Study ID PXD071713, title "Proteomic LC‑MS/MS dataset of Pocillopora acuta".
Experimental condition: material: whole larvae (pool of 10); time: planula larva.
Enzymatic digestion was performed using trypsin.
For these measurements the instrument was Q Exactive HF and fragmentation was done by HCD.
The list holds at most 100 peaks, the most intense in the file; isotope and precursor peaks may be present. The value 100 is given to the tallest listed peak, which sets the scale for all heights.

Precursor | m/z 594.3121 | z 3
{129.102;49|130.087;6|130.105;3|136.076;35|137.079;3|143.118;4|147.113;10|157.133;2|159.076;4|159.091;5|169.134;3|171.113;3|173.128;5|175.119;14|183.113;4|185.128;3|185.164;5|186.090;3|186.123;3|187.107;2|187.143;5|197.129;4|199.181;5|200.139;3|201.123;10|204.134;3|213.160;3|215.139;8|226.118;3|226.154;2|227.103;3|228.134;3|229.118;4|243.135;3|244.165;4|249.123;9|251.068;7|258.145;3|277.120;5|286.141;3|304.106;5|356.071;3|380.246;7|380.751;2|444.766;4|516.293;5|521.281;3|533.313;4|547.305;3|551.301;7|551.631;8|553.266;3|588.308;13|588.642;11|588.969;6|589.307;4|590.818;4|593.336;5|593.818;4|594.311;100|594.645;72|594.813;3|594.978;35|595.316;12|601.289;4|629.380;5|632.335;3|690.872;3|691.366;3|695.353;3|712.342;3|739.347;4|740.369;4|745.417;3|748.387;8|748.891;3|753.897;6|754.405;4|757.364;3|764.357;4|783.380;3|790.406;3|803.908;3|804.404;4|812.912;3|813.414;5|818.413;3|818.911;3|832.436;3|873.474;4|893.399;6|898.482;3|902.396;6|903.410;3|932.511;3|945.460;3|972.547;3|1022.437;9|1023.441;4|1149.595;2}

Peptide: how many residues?
A total of 14 residues.

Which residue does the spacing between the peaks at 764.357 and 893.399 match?
The gap is 129.042, which matches glutamate (E), residue mass 129.043.

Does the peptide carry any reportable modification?
No, none to report.

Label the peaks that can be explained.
{"594.311": "p^3", "594.645": "p^3+i", "594.978": "p^3+2i", "136.076": "Y immonium", "175.119": "y1", "588.308": "p-H2O^3", "595.316": "p^3+3i", "588.642": "p-H2O^3+i", "1022.437": "b8", "748.387": "y12^2", "380.246": "y6^2", "893.399": "b7", "629.380": "y5-NH3", "516.293": "y4-NH3", "601.289": "b5", "804.404": "b13^2+i", "533.313": "y4", "590.818": "y9^2", "764.357": "b6", "444.766": "y7^2", "1023.441": "b8+i", "803.908": "b13^2", "137.079": "Y immonium+i", "748.891": "y12^2+i", "690.872": "y11^2", "380.751": "y6^2+i"}

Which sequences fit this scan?
* ERDSIYEELLTTRR (very strong, 99%)

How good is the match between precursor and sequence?
The mass error is +1.7 ppm, as the calculated m/z is 594.3111.

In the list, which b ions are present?
b5, b6, b7, b8 and b13.

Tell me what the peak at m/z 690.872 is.
The m/z 690.872 peak is y11^2, meaning the last 11 residues (SIYEELLTTRR), charge 2+.